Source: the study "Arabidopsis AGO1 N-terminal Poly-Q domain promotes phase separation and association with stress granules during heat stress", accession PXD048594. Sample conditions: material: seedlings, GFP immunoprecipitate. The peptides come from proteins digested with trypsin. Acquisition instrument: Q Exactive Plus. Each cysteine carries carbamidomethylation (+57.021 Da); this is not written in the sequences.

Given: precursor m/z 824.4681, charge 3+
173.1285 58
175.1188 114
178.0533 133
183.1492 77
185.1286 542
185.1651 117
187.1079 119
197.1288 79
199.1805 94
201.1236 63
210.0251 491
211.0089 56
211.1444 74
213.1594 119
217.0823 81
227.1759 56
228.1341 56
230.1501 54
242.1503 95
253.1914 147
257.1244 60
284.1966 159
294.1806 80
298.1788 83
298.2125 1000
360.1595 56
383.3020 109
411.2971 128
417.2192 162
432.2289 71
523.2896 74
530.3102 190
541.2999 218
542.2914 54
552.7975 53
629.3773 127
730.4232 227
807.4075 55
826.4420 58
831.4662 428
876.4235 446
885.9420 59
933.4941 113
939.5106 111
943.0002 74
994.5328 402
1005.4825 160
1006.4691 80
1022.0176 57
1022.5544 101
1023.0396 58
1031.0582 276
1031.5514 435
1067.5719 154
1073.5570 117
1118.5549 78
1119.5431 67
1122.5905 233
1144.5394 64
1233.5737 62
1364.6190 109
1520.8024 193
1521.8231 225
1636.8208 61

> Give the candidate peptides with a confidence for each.
ALLLPVTKDPSTLQYTTVINQR
Est. probability: 99%

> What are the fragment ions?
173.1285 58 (int(VT-CO))
175.1188 114 (y_1)
178.0533 133 (?)
183.1492 77 (int(LP-CO))
185.1286 542 (b_2)
185.1651 117 (int(VI-CO))
187.1079 119 (?)
197.1288 79 (int(PV))
199.1805 94 (int(LL-CO))
201.1236 63 (int(VT))
210.0251 491 (?)
211.0089 56 (?)
211.1444 74 (int(LP))
213.1594 119 (int(VI))
217.0823 81 (?)
227.1759 56 (int(LL))
228.1341 56 (int(IN))
230.1501 54 (int(TK))
242.1503 95 (int(LQ))
253.1914 147 (?)
257.1244 60 (?)
284.1966 159 (?)
294.1806 80 (?)
298.1788 83 (int(PVT))
298.2125 1000 (b_3)
360.1595 56 (?)
383.3020 109 (a_4)
411.2971 128 (b_4)
417.2192 162 (y_3)
432.2289 71 (?)
523.2896 74 (?)
530.3102 190 (y_4)
541.2999 218 (int(PVTKD))
542.2914 54 (?)
552.7975 53 (y_9-H2O++)
629.3773 127 (y_5)
730.4232 227 (y_6)
807.4075 55 (?)
826.4420 58 (?)
831.4662 428 (y_7)
876.4235 446 (?)
885.9420 59 (?)
933.4941 113 (?)
939.5106 111 (?)
943.0002 74 (?)
994.5328 402 (y_8)
1005.4825 160 (?)
1006.4691 80 (?)
1022.0176 57 (?)
1022.5544 101 (y_18-NH3++)
1023.0396 58 (?)
1031.0582 276 (y_18++)
1031.5514 435 (y_18++ M+1)
1067.5719 154 (?)
1073.5570 117 (?)
1118.5549 78 (?)
1119.5431 67 (?)
1122.5905 233 (y_9)
1144.5394 64 (?)
1233.5737 62 (?)
1364.6190 109 (?)
1520.8024 193 (y_13)
1521.8231 225 (?)
1636.8208 61 (?)
Probable second peptide in the scan: AVLMDLEPGTMDSLR (2+), giving b_3 284.1966, y_8 876.4235, y_10 1118.5549, y_11 1233.5737, y_12 1364.6190